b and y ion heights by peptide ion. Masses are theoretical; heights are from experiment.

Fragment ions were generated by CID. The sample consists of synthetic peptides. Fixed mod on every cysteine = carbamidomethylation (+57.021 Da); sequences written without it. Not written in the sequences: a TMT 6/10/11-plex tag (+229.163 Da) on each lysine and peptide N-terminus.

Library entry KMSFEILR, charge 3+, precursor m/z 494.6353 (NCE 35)
597.852=999 (b6++), 654.393=559 (b7++), 401.287=280 (y3), 175.119=190 (y1),
294.218=150 (b1++), 677.398=120 (y5), 764.430=80 (y6), 895.471=70 (y7),
288.203=20 (y2), 476.788=20 (b4++), 1081.612=20 (b5), 587.428=10 (b1),
1194.696=10 (b6)

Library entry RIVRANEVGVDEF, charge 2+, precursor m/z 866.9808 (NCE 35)
719.920=999 (b11++), 784.441=130 (b12++), 534.827=50 (b7++), 662.407=40 (b10++),
470.306=20 (b6++), 612.872=20 (b9++), 754.525=20 (b4), 1347.690=20 (y12),
386.271=10 (b1), 584.362=10 (b8++)

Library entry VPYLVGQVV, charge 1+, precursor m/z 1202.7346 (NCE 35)
1085.656=999 (b8), 986.587=719 (b7), 801.507=619 (b5), 874.503=589 (y8),
702.439=390 (b4), 858.529=150 (b6), 589.355=140 (b3), 501.303=20 (y5),
614.387=20 (y6)

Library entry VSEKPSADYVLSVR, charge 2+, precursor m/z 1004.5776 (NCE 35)
736.435=999 (y6), 1272.720=679 (b8), 1106.584=450 (y10), 902.571=370 (b4),
732.425=320 (y11++), 840.462=270 (y13++), 636.864=250 (b8++), 767.930=200 (b10++),
718.395=190 (b9++), 824.472=140 (b11++), 1679.917=120 (y13), 545.313=110 (b3),
1463.842=90 (y11), 867.988=80 (b12++), 917.522=80 (b13++), 329.239=60 (b1),
796.946=60 (y12++), 851.462=40 (y7), 1157.693=40 (b7), 1834.036=40 (b13),
416.271=30 (b2), 474.303=30 (y4), 1534.852=30 (b10), 1592.885=30 (y12),
1647.936=30 (b11), 361.219=20 (y3), 573.372=20 (y5), 922.499=20 (y8),
1086.656=20 (b6), 1435.783=20 (b9), 579.350=10 (b7++), 1734.968=10 (b12)

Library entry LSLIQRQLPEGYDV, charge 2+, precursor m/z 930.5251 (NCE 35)
871.986=999 (b13++), 814.472=655 (b12++), 704.430=311 (b10++), 1181.757=279 (b8),
679.293=197 (y6), 732.940=131 (b11++), 591.382=98 (b8++), 656.454=65 (b4),
1517.796=65 (y13), 543.370=49 (b3), 784.513=49 (b5), 343.254=33 (b1),
430.286=33 (b2), 534.840=33 (b7++), 792.377=33 (y7), 1068.673=33 (b7),
1076.537=33 (y9), 1317.680=33 (y11), 639.908=16 (b9++), 940.614=16 (b6),
1204.596=16 (y10)

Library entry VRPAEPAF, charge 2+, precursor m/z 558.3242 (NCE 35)
485.340=999 (b2), 391.740=649 (b5++), 475.785=470 (b7++), 782.472=350 (b5),
440.266=320 (b6++), 334.176=200 (y3), 327.218=100 (b4++), 950.562=90 (b7),
631.309=50 (y6), 653.430=50 (b4), 787.410=50 (y7), 237.123=40 (y2),
329.239=40 (b1), 166.086=20 (y1)

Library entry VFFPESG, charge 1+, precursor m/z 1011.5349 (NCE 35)
623.375=999 (b3), 476.307=480 (b2), 849.471=290 (b5), 936.503=190 (b6),
329.239=140 (b1), 389.167=50 (y4), 536.235=30 (y5), 720.428=20 (b4),
683.304=10 (y6)

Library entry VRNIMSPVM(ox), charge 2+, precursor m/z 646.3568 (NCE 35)
563.834=999 (b8++), 930.539=280 (b6), 843.507=210 (b5), 362.174=200 (y3),
449.206=160 (y4), 1126.660=150 (b8), 465.773=130 (b6++), 514.300=130 (b7++),
599.383=70 (b3), 422.257=50 (b5++), 265.122=40 (y2), 712.467=40 (b4),
963.475=30 (y8), 329.239=20 (b1), 485.340=20 (b2), 580.247=20 (y5),
1027.592=20 (b7), 356.737=10 (b4++)

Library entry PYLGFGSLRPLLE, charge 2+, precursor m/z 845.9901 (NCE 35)
772.464=999 (b12++), 471.281=879 (y4), 1088.610=629 (y10), 610.853=490 (b9++),
490.286=400 (b2), 603.370=400 (b3), 740.466=390 (y6), 715.922=380 (b11++),
682.882=320 (y12++), 660.392=290 (b4), 1201.694=260 (y11), 807.460=240 (b5),
951.514=220 (b7), 884.520=200 (y8), 1364.757=180 (y12), 1220.699=150 (b9),
1031.588=140 (y9), 1064.598=120 (b8), 827.499=110 (y7), 864.482=110 (b6),
627.382=90 (y5), 659.379=60 (b10++), 544.809=50 (y10++), 601.351=50 (y11++),
261.145=30 (y2), 414.253=30 (y7++), 442.764=20 (y8++), 516.298=20 (y9++),
1430.836=20 (b11), 327.223=10 (b1), 1317.752=10 (b10)

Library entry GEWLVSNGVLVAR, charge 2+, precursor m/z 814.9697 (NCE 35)
715.398=999 (b4), 914.542=529 (y9), 602.314=480 (b3), 1213.705=480 (y11),
416.234=470 (b2), 1027.626=450 (y10), 1072.562=210 (b8), 1171.631=210 (b9),
901.498=180 (b6), 1284.715=160 (b10), 1454.820=140 (b12), 728.441=120 (y7),
1015.541=120 (b7), 614.398=110 (y6), 1383.783=110 (b11), 458.309=100 (y4),
287.192=80 (b1), 1342.748=80 (y12), 345.224=40 (y3), 557.377=40 (y5),
246.156=30 (y2), 408.240=20 (y8++), 514.317=20 (y10++), 364.724=10 (y7++)

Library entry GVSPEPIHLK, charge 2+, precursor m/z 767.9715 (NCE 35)
836.556=999 (y5), 699.387=879 (b5), 1062.651=769 (y7), 626.419=569 (y3),
489.360=559 (y2), 473.292=539 (b3), 376.276=500 (y1), 1046.583=490 (b8),
909.524=460 (b7), 1149.683=370 (y8), 386.260=360 (b2), 1159.667=290 (b9),
287.192=190 (b1), 523.795=130 (b8++), 575.345=110 (y8++), 796.440=90 (b6),
580.337=70 (b9++), 739.503=70 (y4), 965.598=70 (y6), 418.781=60 (y5++),
1248.751=60 (y9), 531.829=50 (y7++), 624.879=50 (y9++), 570.345=20 (b4)